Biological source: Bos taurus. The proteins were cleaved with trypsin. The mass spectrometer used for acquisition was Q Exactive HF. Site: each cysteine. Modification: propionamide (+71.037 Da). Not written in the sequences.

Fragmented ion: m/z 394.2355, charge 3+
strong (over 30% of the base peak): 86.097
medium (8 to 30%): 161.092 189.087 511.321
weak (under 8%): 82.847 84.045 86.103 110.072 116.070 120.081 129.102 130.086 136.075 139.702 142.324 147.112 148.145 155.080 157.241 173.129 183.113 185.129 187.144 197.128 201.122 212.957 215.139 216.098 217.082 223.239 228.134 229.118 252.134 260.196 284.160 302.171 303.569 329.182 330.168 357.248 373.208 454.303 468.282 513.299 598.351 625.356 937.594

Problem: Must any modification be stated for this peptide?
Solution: The answer is no.

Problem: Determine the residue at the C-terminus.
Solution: Lysine (K)

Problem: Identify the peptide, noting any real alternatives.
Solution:
  EILNISGPPLK | almost certain, 99%

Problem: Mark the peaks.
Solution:
| m/z | ion |
|---|---|
| 147.112 | y1 |
| 260.196 | y2 |
| 357.248 | y3 |
| 454.303 | y4 |
| 511.321 | y5 |
| 598.351 | y6 |
| 129.102 | y1-H2O |
| 130.086 | y1-NH3 |
| 215.139 | a2 |
| 155.080 | GP internal |
| 173.129 | IS-CO internal |
| 183.113 | IS-H2O internal |
| 201.122 | IS internal |
| 228.134 | LN internal |
| 252.134 | GPP internal |
| 84.045 | E-H2O immonium |
| 86.097 | L/I immonium |

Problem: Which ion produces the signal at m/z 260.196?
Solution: The annotation at m/z 260.196 is y2, which stands for the last 2 residues (LK), charge 1+.

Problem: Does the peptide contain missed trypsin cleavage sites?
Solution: No missed cleavages.

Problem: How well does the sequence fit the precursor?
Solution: Compared with the calculated m/z (394.2361), the error amounts to -1.4 ppm.